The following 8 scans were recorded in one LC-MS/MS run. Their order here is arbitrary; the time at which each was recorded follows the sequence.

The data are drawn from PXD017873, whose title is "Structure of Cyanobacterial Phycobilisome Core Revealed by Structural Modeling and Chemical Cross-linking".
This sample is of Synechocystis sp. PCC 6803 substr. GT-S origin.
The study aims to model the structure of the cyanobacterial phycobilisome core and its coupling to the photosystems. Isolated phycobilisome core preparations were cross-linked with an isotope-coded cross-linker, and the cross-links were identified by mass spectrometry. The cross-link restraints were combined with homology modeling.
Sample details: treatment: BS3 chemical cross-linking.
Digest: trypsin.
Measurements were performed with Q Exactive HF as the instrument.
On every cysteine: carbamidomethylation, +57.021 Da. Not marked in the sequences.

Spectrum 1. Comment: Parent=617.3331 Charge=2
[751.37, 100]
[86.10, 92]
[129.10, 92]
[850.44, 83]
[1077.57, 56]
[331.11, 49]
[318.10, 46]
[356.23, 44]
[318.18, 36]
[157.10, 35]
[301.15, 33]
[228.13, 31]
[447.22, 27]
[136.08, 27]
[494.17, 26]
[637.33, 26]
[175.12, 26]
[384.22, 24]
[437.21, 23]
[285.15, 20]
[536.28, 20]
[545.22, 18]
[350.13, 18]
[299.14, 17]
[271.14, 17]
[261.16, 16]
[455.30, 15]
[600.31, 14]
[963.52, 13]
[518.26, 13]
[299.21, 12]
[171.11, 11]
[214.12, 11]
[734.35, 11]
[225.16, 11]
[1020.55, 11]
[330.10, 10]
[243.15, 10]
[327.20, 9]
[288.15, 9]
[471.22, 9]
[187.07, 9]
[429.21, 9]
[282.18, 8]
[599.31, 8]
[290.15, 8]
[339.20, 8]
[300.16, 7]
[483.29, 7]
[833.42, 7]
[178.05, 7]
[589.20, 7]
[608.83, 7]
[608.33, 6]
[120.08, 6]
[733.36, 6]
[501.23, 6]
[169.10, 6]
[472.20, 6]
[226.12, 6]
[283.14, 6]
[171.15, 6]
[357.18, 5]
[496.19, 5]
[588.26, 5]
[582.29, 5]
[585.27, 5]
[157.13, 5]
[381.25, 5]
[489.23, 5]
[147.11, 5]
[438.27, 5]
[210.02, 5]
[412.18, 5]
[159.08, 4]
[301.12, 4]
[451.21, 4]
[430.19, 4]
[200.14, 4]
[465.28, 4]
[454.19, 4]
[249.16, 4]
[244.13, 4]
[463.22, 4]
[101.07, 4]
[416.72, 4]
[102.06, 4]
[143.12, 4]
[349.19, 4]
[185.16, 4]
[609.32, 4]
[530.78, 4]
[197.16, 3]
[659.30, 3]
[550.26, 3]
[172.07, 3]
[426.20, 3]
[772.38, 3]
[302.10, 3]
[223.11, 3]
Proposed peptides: {"GVGGLVNTVFDR": "99%"}
Matched peaks: 751.37 y6, 86.10 Imm-L/I, 129.10 a2, 850.44 y7, 1077.57 y10, 356.23 a5, 157.10 b2, 228.13 int(GGL), 637.33 y5, 175.12 y1, 384.22 b5, 437.21 y3, 536.28 y4, 271.14 b4, 455.30 a6, 963.52 y8, 171.11 int(GL), 214.12 b3, 734.35 y6-NH3, 1020.55 y9, 243.15 a4, 327.20 int(LVN), 290.15 y2, 483.29 b6, 833.42 y7-NH3, 608.83 prec-H2O 2+ isotope, 608.33 prec-H2O 2+, 120.08 Imm-F, 733.36 y6-H2O, 465.28 b6-H2O, 463.22 int(TVFD), 416.72 y7-H2O 2+, 143.12 int(GL-CO), 530.78 y10-NH3 2+
RT (min): 59.5

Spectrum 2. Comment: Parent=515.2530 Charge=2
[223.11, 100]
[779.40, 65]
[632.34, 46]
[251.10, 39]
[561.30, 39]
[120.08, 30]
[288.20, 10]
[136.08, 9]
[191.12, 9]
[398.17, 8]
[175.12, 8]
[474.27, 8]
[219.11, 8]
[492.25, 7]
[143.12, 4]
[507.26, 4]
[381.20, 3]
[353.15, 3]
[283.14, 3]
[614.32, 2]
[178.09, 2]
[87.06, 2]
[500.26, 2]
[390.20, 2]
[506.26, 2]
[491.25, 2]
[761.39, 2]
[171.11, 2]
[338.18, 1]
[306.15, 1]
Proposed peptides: {"SYFASGELR": "99%"}
Matched peaks: 223.11 a2, 779.40 y7, 632.34 y6, 251.10 b2, 561.30 y5, 120.08 Imm-F, 288.20 y2, 136.08 Imm-Y, 191.12 int(FA-CO), 398.17 b3, 175.12 y1, 474.27 y4, 219.11 int(FA), 381.20 y7-H2O 2+, 614.32 y6-H2O, 390.20 y7 2+, 761.39 y7-H2O, 306.15 int(FAS)
RT (min): 42.1

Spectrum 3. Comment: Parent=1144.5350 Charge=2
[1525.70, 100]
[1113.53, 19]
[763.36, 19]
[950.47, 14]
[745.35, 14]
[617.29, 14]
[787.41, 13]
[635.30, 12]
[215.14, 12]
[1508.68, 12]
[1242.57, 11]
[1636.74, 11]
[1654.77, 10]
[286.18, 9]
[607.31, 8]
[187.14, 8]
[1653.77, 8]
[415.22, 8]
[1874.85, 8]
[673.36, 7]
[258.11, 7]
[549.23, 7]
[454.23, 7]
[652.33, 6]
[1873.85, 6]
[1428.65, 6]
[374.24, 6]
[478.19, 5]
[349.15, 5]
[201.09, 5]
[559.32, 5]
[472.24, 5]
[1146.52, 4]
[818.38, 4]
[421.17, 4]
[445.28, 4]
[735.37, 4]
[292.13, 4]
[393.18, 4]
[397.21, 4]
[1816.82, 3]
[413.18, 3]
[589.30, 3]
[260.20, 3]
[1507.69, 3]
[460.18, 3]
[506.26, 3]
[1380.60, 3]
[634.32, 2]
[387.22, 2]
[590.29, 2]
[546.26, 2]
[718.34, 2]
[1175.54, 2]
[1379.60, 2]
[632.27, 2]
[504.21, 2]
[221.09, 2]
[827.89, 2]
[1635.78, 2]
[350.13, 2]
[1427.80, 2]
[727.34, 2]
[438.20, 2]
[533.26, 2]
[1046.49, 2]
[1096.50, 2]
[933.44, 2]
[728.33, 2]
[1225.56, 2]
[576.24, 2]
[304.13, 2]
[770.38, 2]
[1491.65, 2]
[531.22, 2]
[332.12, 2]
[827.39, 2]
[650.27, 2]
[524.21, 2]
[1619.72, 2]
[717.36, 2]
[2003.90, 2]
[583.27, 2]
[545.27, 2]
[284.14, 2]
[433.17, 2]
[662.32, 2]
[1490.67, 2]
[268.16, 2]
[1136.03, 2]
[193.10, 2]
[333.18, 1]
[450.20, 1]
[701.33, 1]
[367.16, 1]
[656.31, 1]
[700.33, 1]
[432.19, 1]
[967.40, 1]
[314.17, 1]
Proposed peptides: {"TLAEGYQPWEYYNNNANLK": "99%"}
Matched peaks: 1525.70 y12, 1113.53 y9, 763.36 b7, 950.47 y8, 745.35 b7-H2O, 617.29 b6-H2O, 787.41 y7, 635.30 b6, 215.14 b2, 1508.68 y12-NH3, 1242.57 y10, 1636.74 y13-NH3, 1654.77 y13 isotope, 286.18 b3, 607.31 a6, 187.14 a2, 1653.77 y13, 415.22 b4, 1874.85 y15 isotope, 673.36 y6, 258.11 int(AEG), 454.23 b5-H2O, 1873.85 y15, 1428.65 y11, 374.24 y3, 478.19 int(EGYQ), 349.15 int(GYQ), 201.09 int(AE), 559.32 y5, 472.24 b5, 818.38 y13-H2O 2+, 421.17 int(AEGY), 445.28 y4, 735.37 a7, 292.13 int(YQ), 397.21 b4-H2O, 1816.82 y14, 413.18 int(PWE), 260.20 y2, 1507.69 y12-H2O, 387.22 a4, 1175.54 b10, 221.09 int(GY), 827.89 y13 2+ isotope, 1046.49 b9, 1096.50 y9-NH3, 933.44 y8-NH3, 1225.56 y10-NH3, 576.24 int(PWEY), 770.38 y7-NH3, 827.39 y13 2+, 284.14 int(PW), 268.16 b3-H2O, 1136.03 prec-NH3 2+, 193.10 int(GY-CO), 314.17 int(LAE)
RT (min): 59.3

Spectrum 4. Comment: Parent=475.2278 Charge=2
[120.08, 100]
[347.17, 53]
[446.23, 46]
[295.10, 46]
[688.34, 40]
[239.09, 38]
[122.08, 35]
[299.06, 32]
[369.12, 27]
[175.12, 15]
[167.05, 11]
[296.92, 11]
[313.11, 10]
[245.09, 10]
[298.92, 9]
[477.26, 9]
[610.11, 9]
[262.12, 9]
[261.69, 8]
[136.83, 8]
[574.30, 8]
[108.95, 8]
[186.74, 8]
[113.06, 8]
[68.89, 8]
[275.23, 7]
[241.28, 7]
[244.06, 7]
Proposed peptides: {"FNNQVGDR": "99%"}
Matched peaks: 120.08 Imm-F, 347.17 y3, 446.23 y4, 688.34 y6, 175.12 y1, 245.09 b2-NH3, 262.12 b2, 574.30 y5
RT (min): 20.1

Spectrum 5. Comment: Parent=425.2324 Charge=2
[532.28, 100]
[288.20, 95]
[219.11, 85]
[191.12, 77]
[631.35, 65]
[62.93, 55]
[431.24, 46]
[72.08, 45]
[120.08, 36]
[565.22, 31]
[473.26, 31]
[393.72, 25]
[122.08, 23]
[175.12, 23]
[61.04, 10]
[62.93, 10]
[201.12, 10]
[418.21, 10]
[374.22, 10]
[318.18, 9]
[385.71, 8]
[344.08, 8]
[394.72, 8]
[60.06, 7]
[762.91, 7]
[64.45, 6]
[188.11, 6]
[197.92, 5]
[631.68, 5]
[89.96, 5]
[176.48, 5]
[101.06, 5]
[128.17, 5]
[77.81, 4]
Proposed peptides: {"AFVTGGAAR": "99%"}
Matched peaks: 532.28 y6, 219.11 b2, 191.12 a2, 631.35 y7, 431.24 y5, 72.08 Imm-V, 120.08 Imm-F, 175.12 y1, 201.12 int(VT), 374.22 y4, 318.18 b3
RT (min): 23.7

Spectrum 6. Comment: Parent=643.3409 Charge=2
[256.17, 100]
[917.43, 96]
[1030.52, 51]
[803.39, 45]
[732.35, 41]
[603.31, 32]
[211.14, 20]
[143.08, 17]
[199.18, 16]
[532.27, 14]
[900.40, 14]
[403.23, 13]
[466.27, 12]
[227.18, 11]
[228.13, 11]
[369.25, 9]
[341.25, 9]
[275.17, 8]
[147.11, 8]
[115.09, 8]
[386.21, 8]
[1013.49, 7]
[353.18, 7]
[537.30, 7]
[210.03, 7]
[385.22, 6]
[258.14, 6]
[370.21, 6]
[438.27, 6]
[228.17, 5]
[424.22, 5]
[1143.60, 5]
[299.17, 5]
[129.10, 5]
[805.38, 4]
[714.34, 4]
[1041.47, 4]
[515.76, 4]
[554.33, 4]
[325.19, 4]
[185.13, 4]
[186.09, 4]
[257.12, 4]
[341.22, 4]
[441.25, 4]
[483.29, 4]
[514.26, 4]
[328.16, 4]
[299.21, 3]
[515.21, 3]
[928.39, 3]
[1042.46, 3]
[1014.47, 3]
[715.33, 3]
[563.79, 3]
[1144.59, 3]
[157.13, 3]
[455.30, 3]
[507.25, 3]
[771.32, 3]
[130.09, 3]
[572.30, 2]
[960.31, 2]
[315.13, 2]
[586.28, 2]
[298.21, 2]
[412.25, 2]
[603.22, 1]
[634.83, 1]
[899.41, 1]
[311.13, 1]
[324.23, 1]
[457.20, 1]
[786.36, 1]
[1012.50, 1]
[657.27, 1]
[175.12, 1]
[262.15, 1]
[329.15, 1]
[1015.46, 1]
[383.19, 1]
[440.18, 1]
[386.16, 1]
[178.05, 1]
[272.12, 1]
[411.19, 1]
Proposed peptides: {"AAILNAEAEQQK": "99%"}
Matched peaks: 256.17 b3, 917.43 y8, 1030.52 y9, 803.39 y7, 732.35 y6, 603.31 y5, 143.08 b2, 199.18 int(IL-CO), 532.27 y4, 900.40 y8-NH3, 403.23 y3, 466.27 b5-NH3, 227.18 int(IL), 228.13 int(LN), 369.25 b4, 341.25 a4, 275.17 y2, 147.11 y1, 115.09 a2, 386.21 y3-NH3, 1013.49 y9-NH3, 537.30 b6-NH3, 385.22 y3-H2O, 258.14 y2-NH3, 228.17 a3, 1143.60 y10, 299.17 int(LNA), 129.10 y1-H2O, 714.34 y6-H2O, 515.76 y9 2+, 554.33 b6, 185.13 int(AI), 186.09 int(NA), 257.12 int(QQ), 341.22 int(ILN), 483.29 b5, 514.26 y4-H2O, 715.33 y6-NH3, 563.79 y10-NH3 2+, 157.13 int(AI-CO), 455.30 a5, 507.25 y9-NH3 2+, 130.09 y1-NH3, 572.30 y10 2+, 315.13 int(NAE), 586.28 y5-NH3, 298.21 int(AIL), 412.25 int(AILN), 634.83 prec-NH3 2+, 899.41 y8-H2O, 311.13 int(AEQ-H2O), 457.20 int(AEQQ), 786.36 y7-NH3, 1012.50 y9-H2O, 329.15 int(AEQ), 272.12 int(AEA)
RT (min): 30.6

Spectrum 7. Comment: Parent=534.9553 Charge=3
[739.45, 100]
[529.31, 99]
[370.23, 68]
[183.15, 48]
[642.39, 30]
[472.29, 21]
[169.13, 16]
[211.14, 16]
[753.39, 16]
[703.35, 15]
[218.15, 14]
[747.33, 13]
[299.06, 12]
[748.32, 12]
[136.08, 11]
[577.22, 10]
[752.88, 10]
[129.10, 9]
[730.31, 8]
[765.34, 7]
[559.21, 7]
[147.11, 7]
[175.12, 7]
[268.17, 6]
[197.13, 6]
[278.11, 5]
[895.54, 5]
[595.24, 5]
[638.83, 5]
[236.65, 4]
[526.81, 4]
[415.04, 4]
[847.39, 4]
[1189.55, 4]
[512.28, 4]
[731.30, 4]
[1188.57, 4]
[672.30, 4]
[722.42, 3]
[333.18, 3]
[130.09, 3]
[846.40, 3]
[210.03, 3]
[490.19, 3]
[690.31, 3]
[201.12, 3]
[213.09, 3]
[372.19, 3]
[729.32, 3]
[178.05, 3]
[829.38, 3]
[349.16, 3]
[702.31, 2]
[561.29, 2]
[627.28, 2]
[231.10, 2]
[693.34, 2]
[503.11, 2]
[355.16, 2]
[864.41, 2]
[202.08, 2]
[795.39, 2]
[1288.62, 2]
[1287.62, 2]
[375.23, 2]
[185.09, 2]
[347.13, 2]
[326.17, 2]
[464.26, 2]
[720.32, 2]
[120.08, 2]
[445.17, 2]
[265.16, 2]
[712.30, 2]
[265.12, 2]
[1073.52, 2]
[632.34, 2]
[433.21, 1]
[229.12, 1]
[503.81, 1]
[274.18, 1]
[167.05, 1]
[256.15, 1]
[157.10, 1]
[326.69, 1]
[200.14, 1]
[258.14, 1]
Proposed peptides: {"ETYNSLGVPIGPTVR": "99%"}
Matched peaks: 739.45 y7, 529.31 y5, 370.23 y7 2+, 183.15 int(PI-CO), 642.39 y6, 472.29 y4, 169.13 int(VP-CO), 211.14 int(PI), 747.33 b7-H2O, 748.32 b7-NH3, 136.08 Imm-Y, 577.22 b5-H2O, 129.10 int(GV-CO), 765.34 b7, 175.12 y1, 268.17 int(PIG), 197.13 int(VP), 278.11 int(YN), 895.54 y9, 595.24 b5, 236.65 y4 2+, 847.39 b8-NH3, 512.28 y5-NH3, 722.42 y7-NH3, 846.40 b8-H2O, 490.19 b4-H2O, 690.31 b6-H2O, 201.12 int(SL), 213.09 b2-H2O, 372.19 int(NSLG), 231.10 b2, 864.41 b8, 202.08 int(NS), 375.23 y3, 265.16 y5 2+, 265.12 int(TY), 274.18 y2, 256.15 y5-H2O 2+, 157.10 int(GV), 258.14 int(SLG)
RT (min): 53.4

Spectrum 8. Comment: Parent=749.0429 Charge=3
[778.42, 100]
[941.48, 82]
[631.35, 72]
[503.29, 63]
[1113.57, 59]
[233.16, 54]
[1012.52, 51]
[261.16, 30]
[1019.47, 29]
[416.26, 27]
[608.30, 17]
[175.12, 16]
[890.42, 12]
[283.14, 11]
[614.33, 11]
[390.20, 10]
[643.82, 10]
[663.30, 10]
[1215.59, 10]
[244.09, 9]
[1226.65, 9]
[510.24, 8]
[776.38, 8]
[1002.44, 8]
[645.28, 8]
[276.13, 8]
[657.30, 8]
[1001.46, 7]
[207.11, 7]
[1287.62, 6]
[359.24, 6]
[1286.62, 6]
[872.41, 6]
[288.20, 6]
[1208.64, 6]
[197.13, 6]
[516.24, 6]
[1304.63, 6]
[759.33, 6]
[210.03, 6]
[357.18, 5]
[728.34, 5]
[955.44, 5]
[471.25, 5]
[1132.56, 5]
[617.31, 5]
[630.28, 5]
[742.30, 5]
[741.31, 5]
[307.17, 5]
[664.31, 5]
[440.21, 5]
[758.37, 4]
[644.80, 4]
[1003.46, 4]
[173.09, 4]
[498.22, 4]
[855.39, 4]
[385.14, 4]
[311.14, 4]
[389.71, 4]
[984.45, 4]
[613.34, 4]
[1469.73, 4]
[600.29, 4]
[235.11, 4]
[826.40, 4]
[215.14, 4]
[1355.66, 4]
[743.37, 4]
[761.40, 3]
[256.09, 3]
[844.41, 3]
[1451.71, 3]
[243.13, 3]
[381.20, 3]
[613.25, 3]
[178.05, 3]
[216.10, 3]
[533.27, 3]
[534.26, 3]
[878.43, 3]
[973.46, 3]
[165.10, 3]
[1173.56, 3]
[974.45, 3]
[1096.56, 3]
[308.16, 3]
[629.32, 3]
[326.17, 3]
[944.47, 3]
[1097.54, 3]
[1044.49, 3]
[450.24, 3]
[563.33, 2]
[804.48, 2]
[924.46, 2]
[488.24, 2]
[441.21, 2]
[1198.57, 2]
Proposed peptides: {"FLEGSELNELTAYFQSGALR": "99%"}
Matched peaks: 778.42 y7, 941.48 y8, 631.35 y6, 503.29 y5, 1113.57 y10, 233.16 a2, 1012.52 y9, 261.16 b2, 1019.47 b9, 416.26 y4, 175.12 y1, 890.42 b8, 283.14 int(YF-CO), 614.33 y6-NH3, 390.20 b3, 663.30 b6, 1215.59 b11-H2O, 244.09 int(NE), 1226.65 y11, 510.24 int(AYFQ), 776.38 b7, 1002.44 b9-NH3, 645.28 b6-H2O, 276.13 int(FQ), 1001.46 b9-H2O, 207.11 int(AY-CO), 1287.62 b12-NH3, 359.24 y3, 1286.62 b12-H2O, 872.41 b8-H2O, 288.20 y2, 1208.64 y11-H2O, 197.13 int(LT-H2O), 516.24 b5-H2O, 1304.63 b12, 357.18 int(ELN), 471.25 y8 2+, 1132.56 b10, 307.17 y6-H2O 2+, 758.37 b7-H2O, 173.09 int(TA), 311.14 int(YF), 389.71 y7 2+, 613.34 y6-H2O, 1469.73 y13, 235.11 int(AY), 215.14 int(LT), 743.37 prec-NH3 3+, 761.40 y7-NH3, 243.13 int(LE), 381.20 y7-NH3 2+, 216.10 int(QS), 534.26 b5, 924.46 y8-NH3
RT (min): 84.0